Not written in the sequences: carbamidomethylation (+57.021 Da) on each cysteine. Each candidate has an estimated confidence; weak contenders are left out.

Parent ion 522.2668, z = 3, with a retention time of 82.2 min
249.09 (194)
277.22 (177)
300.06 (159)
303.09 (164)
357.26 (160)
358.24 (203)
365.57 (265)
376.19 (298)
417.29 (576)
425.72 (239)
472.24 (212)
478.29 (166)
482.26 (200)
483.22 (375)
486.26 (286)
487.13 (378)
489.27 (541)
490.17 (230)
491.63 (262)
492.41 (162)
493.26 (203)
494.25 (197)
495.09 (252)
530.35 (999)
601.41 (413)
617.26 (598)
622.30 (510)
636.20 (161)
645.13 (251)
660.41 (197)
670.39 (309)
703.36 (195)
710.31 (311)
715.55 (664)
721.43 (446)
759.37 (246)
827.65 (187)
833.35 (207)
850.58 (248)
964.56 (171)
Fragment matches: 417.29 y4+, 530.35 y5+ +I, 601.41 y6+ +A, 715.55 y7+ +N, 358.24 y7++, 472.24 y9++ +VE, 645.13 y12++ +DTE, 277.22 b2+ +YI, 493.26 b4+ +DT, 622.30 b5+ +E, 721.43 b6+ +V, 425.72 b7++ +E, 964.56 b8+ +N, 660.41 b12++, 710.31 b13++ +V, 703.36 b6-H2O+
Suggested sequence: YIDTEVENAINGVK
Assignment confidence: 0.99
Modifications: none; Chemical formula: C68H109N17O25; Monoisotopic mass: 1563.7781 Da; Mass error: +0.3 ppm; Intensity explained: 48%; Cleavages seen: 10 of 13; Stretches of unproven order: Y1-I2, D3-T4, N11-G12

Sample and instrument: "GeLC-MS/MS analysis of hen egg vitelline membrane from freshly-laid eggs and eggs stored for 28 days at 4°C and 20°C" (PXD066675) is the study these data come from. Sample source (organism): Gallus gallus. The study asks how the proteome of the hen egg vitelline membrane changes during 28 days of egg storage at 4 °C and at 20 °C. Membranes from freshly laid eggs and from stored eggs were pooled (six pools of four eggs per condition) and analysed by label-free GeLC-MS/MS in technical triplicate. Sample conditions: strain: Lohmann Tradition laying hens; material: egg vitelline membrane; time: 28 days storage; treatment: storage at 4 °C. Protease used: trypsin. The instrument used was LTQ Orbitrap Velos. Fragment m/z values are accurate only to about 0.5.